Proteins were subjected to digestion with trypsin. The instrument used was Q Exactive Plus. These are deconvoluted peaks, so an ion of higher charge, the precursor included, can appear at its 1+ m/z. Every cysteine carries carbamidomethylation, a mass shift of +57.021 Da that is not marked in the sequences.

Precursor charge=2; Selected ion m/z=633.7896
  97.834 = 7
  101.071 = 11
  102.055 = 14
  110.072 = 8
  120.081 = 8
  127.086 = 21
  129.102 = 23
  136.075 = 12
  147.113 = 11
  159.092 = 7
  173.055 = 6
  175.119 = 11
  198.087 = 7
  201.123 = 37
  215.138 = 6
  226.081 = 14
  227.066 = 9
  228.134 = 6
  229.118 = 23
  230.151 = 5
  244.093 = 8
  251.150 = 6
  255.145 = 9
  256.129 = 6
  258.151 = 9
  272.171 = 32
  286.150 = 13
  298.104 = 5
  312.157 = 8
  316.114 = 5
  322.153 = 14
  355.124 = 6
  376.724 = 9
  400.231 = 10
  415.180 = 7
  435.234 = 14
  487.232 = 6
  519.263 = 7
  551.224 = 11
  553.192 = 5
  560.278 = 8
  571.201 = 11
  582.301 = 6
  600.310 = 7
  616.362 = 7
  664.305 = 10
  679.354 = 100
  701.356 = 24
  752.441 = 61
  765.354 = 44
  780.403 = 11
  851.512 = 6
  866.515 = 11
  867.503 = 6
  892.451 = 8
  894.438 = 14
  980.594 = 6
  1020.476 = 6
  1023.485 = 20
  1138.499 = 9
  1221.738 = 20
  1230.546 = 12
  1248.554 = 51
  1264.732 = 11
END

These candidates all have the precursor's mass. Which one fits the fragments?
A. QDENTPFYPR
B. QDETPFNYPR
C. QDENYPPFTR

A; QDENTPFYPR.

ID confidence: 99%
Interpreted peaks: 101.071: a1, 102.055: immonium E, 120.081: immonium F, 136.075: immonium Y, 175.119: y1, 226.081: b2-H2O, 227.066: b2-NH3, 244.093: b2, 255.145: y2-NH3, 272.171: y2, 355.124: b3-H2O, 435.234: y3, 571.201: b5-NH3, 582.301: y4, 679.354: y5, 780.403: y6, 894.438: y7, 1023.485: y8